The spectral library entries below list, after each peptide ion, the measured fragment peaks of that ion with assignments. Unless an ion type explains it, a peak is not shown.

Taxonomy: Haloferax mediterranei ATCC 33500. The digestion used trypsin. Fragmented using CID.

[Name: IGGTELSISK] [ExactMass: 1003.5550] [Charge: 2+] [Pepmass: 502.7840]
# Mass	RA	label
86.095	100.0	imm(L/I)
143.116	7.2	a2
147.109	5.9	y1
171.110	10.2	b2
408.718	3.7	y8-H2O++
417.240	3.5	y4-NH3
434.254	5.3	y4
493.781	22.9	precursor-H2O++
658.333	2.9	b7
676.387	5.5	y6
834.458	19.1	y8
891.478	32.5	y9
Probability correct: 98%

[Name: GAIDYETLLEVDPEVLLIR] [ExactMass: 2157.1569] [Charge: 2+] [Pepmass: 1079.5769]
# Mass	RA	label
86.095	55.0	imm(L/I)
136.073	29.0	imm(Y)
175.118	43.8	y1
242.147	21.1	b3
300.153	24.6	int(AID)
339.165	26.3	b4-H2O
357.173	22.7	b4
514.366	35.8	y4
520.240	24.1	b5
649.286	29.6	b6
750.330	29.5	b7
839.531	60.7	y7
845.409	30.1	b8-H2O
863.413	46.6	b8
954.555	100.0	y8
958.496	25.1	b9-H2O
976.496	29.1	b9
1053.629	36.8	y9
1071.069	34.8	precursor-NH3++
1105.538	22.9	b10
1182.669	48.8	y10
1295.746	59.4	y11
1408.840	25.8	y12
Probability correct: 90%

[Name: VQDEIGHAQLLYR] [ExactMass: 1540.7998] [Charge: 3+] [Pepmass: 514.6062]
# Mass	RA	label
72.080	100.0	imm(V)
86.095	7.2	imm(L/I)
102.054	3.3	imm(E)
112.088	3.2	imm(R-NH3)
175.116	8.0	y1
211.108	5.3	b2-NH3
228.135	24.3	b2
338.181	6.7	y2
450.763	14.1	y7++
479.267	9.2	y8++
508.927	12.5	precursor-NH3+++
564.360	3.6	y4
600.329	3.5	y10++
657.835	37.3	y11++
692.397	4.3	y5
712.857	10.6	y12-H2O++
721.860	11.1	y12++
763.446	2.9	y6
Probability correct: 99%

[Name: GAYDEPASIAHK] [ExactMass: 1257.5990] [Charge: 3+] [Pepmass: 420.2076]
# Mass	RA	label
70.065	17.2	imm(P)
84.045	6.5	imm(E-H2O)
101.069	94.4	a2
102.056	13.8	imm(E)
110.070	16.6	imm(H)
129.065	73.3	b2
136.075	100.0	imm(Y)
245.076	26.7	int(DE)
256.129	6.3	int(PAS)
279.099	48.7	int(YD)
284.174	12.6	y2
355.204	11.3	y3
362.215	35.2	y7++
401.199	35.6	y11+++
414.536	6.9	precursor-NH3+++
417.725	45.2	y8-H2O++
426.726	10.4	y8++
475.238	13.6	y9-H2O++
484.240	16.7	y9++
518.185	13.9	b5-H2O
555.320	15.9	y5
556.779	7.7	y10-H2O++
565.781	45.4	y10++
626.363	10.3	y6
723.415	21.4	y7
Probability correct: 99%